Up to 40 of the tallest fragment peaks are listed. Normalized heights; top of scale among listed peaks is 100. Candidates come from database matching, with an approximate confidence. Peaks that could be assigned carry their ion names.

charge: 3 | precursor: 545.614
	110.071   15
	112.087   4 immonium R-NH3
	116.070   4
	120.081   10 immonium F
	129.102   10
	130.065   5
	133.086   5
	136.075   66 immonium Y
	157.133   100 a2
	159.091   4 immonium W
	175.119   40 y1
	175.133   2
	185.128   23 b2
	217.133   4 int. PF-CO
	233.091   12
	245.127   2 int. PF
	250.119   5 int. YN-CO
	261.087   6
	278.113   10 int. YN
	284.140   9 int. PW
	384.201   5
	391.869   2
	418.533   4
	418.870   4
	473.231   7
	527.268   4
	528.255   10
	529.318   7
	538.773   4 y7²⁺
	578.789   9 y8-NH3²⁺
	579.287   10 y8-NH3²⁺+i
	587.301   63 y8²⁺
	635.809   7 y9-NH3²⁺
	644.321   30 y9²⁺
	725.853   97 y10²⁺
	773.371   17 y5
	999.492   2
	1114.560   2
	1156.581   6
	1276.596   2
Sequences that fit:
* AIYNPFRPWWER, 0.99
Modified residues: none
Cleavages seen: 6 of 11
Organism: Homo sapiens
Observed mass: 1633.820 Da

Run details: The sample was sourced from Homo sapiens. Sample details: material: urine; clinical group: healthy; extract: protein fraction (ultrafiltration retentate, digested); fraction: fraction 7-9; method: LC-MS/MS, Q Exactive. The fragments were produced by HCD.